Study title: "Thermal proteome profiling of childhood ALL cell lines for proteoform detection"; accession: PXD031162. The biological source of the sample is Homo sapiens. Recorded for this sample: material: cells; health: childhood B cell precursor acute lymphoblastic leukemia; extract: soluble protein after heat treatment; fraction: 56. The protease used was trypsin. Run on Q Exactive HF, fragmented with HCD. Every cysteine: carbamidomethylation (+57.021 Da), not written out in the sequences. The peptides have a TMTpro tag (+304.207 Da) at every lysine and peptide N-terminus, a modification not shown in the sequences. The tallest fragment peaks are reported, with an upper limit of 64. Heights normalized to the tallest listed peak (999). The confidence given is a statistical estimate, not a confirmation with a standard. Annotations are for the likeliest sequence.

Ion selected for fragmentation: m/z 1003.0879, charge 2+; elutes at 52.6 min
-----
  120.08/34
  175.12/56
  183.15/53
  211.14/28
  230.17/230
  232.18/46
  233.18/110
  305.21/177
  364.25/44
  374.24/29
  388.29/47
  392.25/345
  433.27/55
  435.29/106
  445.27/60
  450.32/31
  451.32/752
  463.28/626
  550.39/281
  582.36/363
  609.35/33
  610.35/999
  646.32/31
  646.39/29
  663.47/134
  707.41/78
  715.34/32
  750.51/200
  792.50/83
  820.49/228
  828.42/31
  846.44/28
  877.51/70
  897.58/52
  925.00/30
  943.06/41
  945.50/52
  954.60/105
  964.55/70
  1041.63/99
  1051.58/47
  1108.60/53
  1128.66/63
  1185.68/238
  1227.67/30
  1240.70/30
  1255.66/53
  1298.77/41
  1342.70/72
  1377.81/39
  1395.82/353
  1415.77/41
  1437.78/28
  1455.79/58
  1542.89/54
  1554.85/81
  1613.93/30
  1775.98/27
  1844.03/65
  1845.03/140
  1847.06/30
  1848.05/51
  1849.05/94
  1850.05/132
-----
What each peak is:
mz,ion
451.32,y1 +K
550.39,y2 +V
663.47,y3 +L
750.51,y4 +S
897.58,y5 +F
954.60,y6 +G
1041.63,y7 +S
1128.66,y8 +S
1185.68,y9 +G
1298.77,y10 +I
1395.82,y11 +P
1542.89,y12 +F
1613.93,y13 +A
392.25,b1 +S
463.28,b2 +A
610.35,b3 +F
707.41,b4 +P
820.49,b5 +I
877.51,b6 +G
964.55,b7 +S
1051.58,b8 +S
1108.60,b9 +G
1255.66,b10 +F
1342.70,b11 +S
1455.79,b12 +L
1554.85,b13 +V
1377.81,y11-H2O
445.27,b2-H2O
1437.78,b12-H2O
364.25,a1
435.29,a2
582.36,a3
792.50,a5
1227.67,a10
183.15,int PI-CO
211.14,int PI
120.08,F immonium
305.21,cleaved tag
Sequence: SAFPIGSSGFSLVK 99%
PTMs: only the fixed ones
Monoisotopic mass: 2004.1541 Da
Share of listed intensity explained: 80%
Cleavages seen: 13 of 13
From protein: Nuclear pore complex protein Nup153 (NUP153, P49790)
Protein positions: 154-167
Specificity: one end was not made by the enzyme